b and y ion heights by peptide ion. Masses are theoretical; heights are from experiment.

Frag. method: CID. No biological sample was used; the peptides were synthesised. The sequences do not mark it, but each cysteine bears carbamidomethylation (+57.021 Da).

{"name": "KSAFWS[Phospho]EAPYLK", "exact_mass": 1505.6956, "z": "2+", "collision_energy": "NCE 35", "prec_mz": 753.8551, "x": [216.134, 260.197, 287.171, 360.700, 423.260, 434.240, 444.199, 458.684, 494.202, 520.313, 537.239, 542.729, 591.350, 610.773, 620.319, 624.260, 646.292, 680.802, 689.808, 720.393, 787.317, 887.391, 916.360, 987.397, 1073.470, 1084.450, 1220.539, 1247.513, 1291.576, 1360.597, 1378.608], "height": [4, 10, 2, 6, 6, 10, 2, 2, 8, 79, 3, 2, 34, 9, 16, 7, 9, 10, 100, 30, 3, 14, 7, 35, 6, 3, 6, 10, 12, 13, 12], "assignment": ["b2", "y2", "b3", "y6++", "y3", "b4", "y7++", "b7++", "b8++", "y4", "y8++", "b9++", "y5", "y9++", "b5", "b10++", "y10++", "b11++", "y11++", "y6", "b6", "y7", "b7", "b8", "y8", "b9", "y9", "b10", "y10", "b11", "y11"]}

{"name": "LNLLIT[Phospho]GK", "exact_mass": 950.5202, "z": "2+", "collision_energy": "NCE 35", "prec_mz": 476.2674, "x": [204.134, 228.134, 341.218, 362.704, 385.148, 419.725, 454.302, 498.232, 567.386, 611.316, 724.400, 748.400, 838.443], "height": [6, 78, 54, 4, 58, 6, 38, 74, 26, 80, 100, 1, 11], "assignment": ["y2", "b2", "b3", "y6++", "y3", "y7++", "b4", "y4", "b5", "y5", "y6", "b6", "y7"]}

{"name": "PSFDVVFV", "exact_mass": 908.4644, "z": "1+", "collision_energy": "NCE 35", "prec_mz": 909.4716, "x": [332.160, 447.187, 463.292, 546.256, 578.318, 645.324, 725.387, 792.393], "height": [4, 39, 1, 46, 2, 100, 3, 98], "assignment": ["b3", "b4", "y4", "b5", "y5", "b6", "y6", "b7"]}

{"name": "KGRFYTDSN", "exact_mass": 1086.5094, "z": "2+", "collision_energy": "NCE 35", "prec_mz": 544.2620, "x": [220.093, 335.120, 342.225, 377.206, 434.719, 436.167, 451.704, 478.235, 489.293, 599.231, 652.357, 746.299, 753.404, 868.431, 955.463, 959.422], "height": [16, 2, 2, 2, 100, 7, 2, 68, 5, 2, 11, 2, 5, 39, 5, 23], "assignment": ["y2", "y3", "b3", "b6++", "b7++", "y4", "y7++", "b8++", "b4", "y5", "b5", "y6", "b6", "b7", "b8", "y8"]}

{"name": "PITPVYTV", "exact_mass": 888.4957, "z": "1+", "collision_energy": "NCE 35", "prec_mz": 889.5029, "x": [312.192, 382.197, 508.313, 578.318, 671.376, 679.366, 772.424], "height": [5, 6, 16, 100, 51, 30, 32], "assignment": ["b3", "y3", "b5", "y5", "b6", "y6", "b7"]}

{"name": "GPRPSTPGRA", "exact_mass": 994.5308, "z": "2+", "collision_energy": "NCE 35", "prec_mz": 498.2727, "x": [294.659, 311.183, 400.230, 421.236, 453.749, 469.762, 588.310, 596.315, 685.363, 750.389], "height": [3, 33, 10, 17, 60, 3, 3, 37, 100, 10], "assignment": ["y6++", "b3", "y4", "y8++", "b9++", "y9++", "y6", "b6", "y7", "b8"]}